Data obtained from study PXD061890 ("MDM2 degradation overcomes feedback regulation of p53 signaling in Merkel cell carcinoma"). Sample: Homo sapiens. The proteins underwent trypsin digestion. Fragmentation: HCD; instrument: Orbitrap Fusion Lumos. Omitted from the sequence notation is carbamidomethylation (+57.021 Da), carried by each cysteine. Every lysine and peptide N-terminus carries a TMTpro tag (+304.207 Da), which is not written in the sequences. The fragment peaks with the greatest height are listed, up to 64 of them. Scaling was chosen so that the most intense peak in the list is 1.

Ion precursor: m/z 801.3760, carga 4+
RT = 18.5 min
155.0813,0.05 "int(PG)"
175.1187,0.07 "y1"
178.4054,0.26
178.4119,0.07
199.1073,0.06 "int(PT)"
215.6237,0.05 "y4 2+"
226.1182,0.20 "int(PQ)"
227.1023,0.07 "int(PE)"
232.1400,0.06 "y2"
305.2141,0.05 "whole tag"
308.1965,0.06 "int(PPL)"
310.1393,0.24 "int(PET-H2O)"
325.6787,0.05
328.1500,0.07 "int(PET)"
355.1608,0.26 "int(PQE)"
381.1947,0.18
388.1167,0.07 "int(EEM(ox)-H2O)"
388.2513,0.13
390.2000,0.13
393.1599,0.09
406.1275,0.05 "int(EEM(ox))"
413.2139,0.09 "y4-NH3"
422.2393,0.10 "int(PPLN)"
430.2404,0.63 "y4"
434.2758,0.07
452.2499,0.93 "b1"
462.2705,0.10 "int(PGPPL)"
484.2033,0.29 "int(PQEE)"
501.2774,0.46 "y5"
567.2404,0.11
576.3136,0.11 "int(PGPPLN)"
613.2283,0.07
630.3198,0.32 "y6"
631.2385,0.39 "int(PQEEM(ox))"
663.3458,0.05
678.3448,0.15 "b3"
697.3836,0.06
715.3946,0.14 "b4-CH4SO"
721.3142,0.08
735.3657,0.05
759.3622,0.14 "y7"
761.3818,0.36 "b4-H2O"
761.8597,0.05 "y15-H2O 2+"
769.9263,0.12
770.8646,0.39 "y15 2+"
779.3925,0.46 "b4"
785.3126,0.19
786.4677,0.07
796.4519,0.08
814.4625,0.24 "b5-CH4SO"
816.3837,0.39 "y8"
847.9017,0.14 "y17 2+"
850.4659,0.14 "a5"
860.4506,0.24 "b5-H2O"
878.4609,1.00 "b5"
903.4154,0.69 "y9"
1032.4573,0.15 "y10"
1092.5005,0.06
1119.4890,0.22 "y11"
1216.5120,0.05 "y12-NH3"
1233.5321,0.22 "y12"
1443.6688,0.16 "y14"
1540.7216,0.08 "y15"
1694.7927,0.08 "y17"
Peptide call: M(ox)PETVPQEEM(ox)PGPPLNSESGEEAPTGR
Certainty: near certain, 99%
Close rivals: none
Modifications: oxidation on M1 and oxidation on M10
Monoisotopic mass: 3201.4767 Da
Precursor mass error: -0.6 ppm
Source protein: DNA-directed RNA polymerase I subunit RPA34 (POLR1G, O15446)
Residues: 472-498
Species: Homo sapiens